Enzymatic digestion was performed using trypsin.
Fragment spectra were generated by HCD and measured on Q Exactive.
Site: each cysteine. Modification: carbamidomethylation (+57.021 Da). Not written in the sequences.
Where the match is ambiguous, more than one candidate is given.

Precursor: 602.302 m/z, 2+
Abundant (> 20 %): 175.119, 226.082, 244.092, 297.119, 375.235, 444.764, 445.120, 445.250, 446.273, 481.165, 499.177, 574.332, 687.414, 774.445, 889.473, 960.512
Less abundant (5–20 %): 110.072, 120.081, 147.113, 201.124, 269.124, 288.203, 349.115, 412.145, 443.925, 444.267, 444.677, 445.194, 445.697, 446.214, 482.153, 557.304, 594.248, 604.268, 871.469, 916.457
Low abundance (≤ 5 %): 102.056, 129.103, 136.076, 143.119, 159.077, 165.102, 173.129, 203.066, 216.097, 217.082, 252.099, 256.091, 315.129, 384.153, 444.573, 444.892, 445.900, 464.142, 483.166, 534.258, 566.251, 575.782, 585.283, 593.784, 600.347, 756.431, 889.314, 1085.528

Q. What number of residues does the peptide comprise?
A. The peptide is 11 residues long.

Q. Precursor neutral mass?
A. 1202.589 Da, from (m/z − 1.00728) × 2.

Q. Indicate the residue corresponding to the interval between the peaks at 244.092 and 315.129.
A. The gap equals 71.037 and corresponds to alanine (A), which has a residue mass of 71.037.

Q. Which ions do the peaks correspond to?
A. {"574.332": "y5", "889.473": "y8", "774.445": "y7", "446.273": "y4", "960.512": "y9", "687.414": "y6", "226.082": "b2-H2O", "375.235": "y3", "244.092": "b2", "297.119": "b3-H2O", "499.177": "b5-H2O", "175.119": "y1", "557.304": "y5-NH3", "412.145": "b4-H2O", "288.203": "y2", "201.124": "internal SL", "871.469": "y8-H2O", "102.056": "a1", "593.784": "p-NH3++", "315.129": "b3", "756.431": "y7-H2O", "159.077": "internal AS", "173.129": "internal SL-CO", "216.097": "a2", "203.066": "internal DS"}

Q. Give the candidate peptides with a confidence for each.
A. ENADSLQASLR
Certainty: 99%

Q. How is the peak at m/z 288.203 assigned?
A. m/z 288.203 is assigned as y2, that is, the last 2 residues (LR), charge 1+.

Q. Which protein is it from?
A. Apolipoprotein A-IV (APOA4, P06727), residues 170 to 180.

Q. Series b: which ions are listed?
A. b2 and b3.

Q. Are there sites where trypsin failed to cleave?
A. Zero missed sites.